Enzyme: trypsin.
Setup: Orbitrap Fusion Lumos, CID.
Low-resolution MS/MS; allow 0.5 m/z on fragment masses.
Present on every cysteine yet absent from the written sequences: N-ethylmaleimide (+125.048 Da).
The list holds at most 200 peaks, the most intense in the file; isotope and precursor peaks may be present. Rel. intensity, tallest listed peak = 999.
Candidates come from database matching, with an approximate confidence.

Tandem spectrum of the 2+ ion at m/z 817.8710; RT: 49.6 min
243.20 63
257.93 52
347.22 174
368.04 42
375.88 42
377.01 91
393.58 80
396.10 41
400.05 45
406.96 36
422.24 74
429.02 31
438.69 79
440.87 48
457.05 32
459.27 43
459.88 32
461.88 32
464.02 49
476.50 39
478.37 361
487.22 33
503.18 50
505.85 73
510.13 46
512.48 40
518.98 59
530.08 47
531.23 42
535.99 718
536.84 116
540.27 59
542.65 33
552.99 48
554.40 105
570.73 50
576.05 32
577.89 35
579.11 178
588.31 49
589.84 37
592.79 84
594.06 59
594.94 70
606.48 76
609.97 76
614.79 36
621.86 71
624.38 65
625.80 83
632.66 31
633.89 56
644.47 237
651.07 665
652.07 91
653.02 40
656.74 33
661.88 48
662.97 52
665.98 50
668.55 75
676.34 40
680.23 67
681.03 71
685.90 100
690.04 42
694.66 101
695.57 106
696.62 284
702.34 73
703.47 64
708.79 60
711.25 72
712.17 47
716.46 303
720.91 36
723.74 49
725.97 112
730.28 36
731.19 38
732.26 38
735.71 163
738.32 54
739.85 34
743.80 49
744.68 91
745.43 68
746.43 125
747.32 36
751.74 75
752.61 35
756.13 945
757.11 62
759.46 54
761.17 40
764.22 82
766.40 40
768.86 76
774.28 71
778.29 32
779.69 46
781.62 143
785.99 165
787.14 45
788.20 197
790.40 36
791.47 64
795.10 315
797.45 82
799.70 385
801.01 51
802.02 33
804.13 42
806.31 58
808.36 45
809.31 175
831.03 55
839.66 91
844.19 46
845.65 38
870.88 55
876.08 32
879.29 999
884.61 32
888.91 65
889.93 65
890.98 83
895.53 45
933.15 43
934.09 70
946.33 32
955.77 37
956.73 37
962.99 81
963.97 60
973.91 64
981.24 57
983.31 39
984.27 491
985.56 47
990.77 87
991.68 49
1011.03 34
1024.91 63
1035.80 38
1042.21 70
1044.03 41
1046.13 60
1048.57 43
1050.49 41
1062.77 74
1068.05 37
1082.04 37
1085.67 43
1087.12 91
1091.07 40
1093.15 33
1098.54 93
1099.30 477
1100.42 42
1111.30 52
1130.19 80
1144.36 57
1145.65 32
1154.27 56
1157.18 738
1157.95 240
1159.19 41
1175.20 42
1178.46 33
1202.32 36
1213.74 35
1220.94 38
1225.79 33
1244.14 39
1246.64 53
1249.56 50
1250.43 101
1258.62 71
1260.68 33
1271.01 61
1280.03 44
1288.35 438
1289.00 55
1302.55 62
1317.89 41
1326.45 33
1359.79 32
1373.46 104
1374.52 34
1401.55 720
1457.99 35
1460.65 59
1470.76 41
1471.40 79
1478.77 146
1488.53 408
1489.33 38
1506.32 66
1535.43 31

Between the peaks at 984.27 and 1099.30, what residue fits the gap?
gap=115.03; residue=aspartate (D); residue mass=115.03

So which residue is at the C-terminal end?
K = lysine.

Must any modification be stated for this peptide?
No modification to report.

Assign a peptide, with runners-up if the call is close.
RTYDDLDYDMLSK
Confidence in the match: 0.99

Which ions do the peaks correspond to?
347.22 = y3, 478.37 = y4, 535.99 = b4, 536.84 = b4 iso1, 579.11 = b9++, 651.07 = b5, 652.07 = b5 iso1, 744.68 = b12++, 756.13 = y6, 757.11 = y6 iso1, 764.22 = b6, 879.29 = b7, 984.27 = y8, 1099.30 = y9, 1100.42 = y9 iso1, 1157.18 = b9, 1288.35 = b10, 1373.46 = a11, 1401.55 = b11, 1488.53 = b12

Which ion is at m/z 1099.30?
m/z: 1099.30 | Ion: y9 | Description: the last 9 residues (DLDYDMLSK), charge 1+